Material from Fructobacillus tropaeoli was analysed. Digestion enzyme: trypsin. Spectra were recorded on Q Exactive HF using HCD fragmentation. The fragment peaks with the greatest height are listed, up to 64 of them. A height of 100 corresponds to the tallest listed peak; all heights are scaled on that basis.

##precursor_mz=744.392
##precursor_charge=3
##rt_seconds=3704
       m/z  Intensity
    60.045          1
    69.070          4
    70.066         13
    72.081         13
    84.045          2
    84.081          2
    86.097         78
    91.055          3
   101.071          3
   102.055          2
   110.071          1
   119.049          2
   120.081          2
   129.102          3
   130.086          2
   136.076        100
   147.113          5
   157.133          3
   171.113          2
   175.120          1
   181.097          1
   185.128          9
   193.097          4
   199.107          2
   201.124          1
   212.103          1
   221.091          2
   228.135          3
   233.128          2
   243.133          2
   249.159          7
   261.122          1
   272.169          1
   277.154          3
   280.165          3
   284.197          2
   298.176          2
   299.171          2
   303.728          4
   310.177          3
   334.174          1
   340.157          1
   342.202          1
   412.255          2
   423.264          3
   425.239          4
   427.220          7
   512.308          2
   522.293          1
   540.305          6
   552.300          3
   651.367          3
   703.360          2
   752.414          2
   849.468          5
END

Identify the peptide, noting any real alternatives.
{"IAVQGATSSAGYIYPTVELYK": "firm, 99%"}

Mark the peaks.
60.045 -> imm(S), 70.066 -> imm(P), 72.081 -> imm(V), 84.045 -> imm(E-H2O), 84.081 -> imm(K-NH3), 86.097 -> imm(L/I), 101.071 -> imm(Q), 102.055 -> imm(E), 129.102 -> y1-H2O, 130.086 -> y1-NH3, 136.076 -> imm(Y), 147.113 -> y1, 157.133 -> a2, 171.113 -> internal AV, 181.097 -> internal PT-H2O, 185.128 -> b2, 193.097 -> internal GY-CO, 199.107 -> internal PT, 201.124 -> internal TV, 221.091 -> internal GY, 228.135 -> internal VQ, 233.128 -> internal YP-CO, 243.133 -> internal EL, 249.159 -> internal YI-CO, 261.122 -> internal YP, 277.154 -> internal YI, 280.165 -> internal PTV-H2O, 284.197 -> b3, 298.176 -> internal PTV, 299.171 -> internal AVQ, 310.177 -> y2, 334.174 -> internal GYI, 342.202 -> internal VEL, 412.255 -> b4, 423.264 -> y3, 425.239 -> y7^2, 427.220 -> internal PTVE, 540.305 -> b6, 552.300 -> y4, 651.367 -> y5, 703.360 -> internal PTVELY, 752.414 -> y6, 849.468 -> y7

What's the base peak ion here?
The identity of the m/z 136.076 peak is imm(Y): the immonium ion of tyrosine.